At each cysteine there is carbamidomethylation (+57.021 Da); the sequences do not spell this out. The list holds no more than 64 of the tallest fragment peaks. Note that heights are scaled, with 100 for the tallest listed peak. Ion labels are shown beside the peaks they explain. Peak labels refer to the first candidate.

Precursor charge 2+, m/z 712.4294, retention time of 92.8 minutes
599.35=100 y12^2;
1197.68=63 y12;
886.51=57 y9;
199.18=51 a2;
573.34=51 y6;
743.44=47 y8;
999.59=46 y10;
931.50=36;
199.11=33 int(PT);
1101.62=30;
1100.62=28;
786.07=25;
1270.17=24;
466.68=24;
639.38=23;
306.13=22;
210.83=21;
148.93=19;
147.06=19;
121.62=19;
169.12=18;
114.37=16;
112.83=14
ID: ILPTLE[+14.0157]AVAALGNK
Match confidence: 40%

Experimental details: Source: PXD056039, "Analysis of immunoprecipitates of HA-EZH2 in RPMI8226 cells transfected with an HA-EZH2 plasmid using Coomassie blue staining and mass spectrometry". Organism: Homo sapiens. The sample: strain: RPMI8226; material: myeloma cell line immunoprecipitate; genotype: transfected with HA-EZH2 plasmid; treatment: anti-HA immunoprecipitation (bait HA-EZH2); extract: anti-HA immunoprecipitate, SDS-PAGE gel band, trypsin digest. Peptides were produced with trypsin as the protease. Acquisition: HCD on LTQ Orbitrap.